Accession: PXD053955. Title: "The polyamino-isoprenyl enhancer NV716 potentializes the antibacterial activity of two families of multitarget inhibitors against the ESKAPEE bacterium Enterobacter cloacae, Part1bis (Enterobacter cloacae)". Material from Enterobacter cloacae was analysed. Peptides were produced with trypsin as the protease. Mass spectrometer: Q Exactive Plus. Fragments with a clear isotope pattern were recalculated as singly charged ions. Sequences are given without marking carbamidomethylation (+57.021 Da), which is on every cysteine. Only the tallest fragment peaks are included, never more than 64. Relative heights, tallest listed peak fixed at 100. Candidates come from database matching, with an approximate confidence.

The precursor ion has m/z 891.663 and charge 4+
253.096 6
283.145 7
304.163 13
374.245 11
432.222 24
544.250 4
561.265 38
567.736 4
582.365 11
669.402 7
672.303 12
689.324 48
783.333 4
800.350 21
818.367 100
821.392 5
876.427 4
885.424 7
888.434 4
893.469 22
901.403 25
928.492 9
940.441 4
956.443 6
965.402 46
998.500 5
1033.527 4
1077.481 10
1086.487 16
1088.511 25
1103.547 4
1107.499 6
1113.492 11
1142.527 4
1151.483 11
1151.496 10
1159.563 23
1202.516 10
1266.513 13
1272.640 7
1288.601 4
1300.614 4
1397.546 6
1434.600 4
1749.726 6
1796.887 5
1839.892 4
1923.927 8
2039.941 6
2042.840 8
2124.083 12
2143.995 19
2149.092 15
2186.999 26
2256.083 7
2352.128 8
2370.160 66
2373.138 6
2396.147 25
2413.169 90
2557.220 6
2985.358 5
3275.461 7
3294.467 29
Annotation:
253.096	internal HD
304.163	y2
374.245	b3
432.222	y3
561.265	y4
567.736	y8-NH3++
672.303	y5-NH3
689.324	y5
783.333	y20+++
800.350	y6-H2O
818.367	y6
901.403	y7-CH4SO
965.402	y7
1033.527	b19++
1151.483	y8
1202.516	y9-CH4SO
1266.513	y9
1397.546	y10
1434.600	y11-CH4SO
2149.092	b20-H2O
2396.147	b22-NH3
2413.169	b22
2985.358	b26-H2O
Peptide candidates: {"ILFYTGVNHK[+43.0058]IGEVHDGAATMDWM[+15.9949]EQEQER": "tentative"}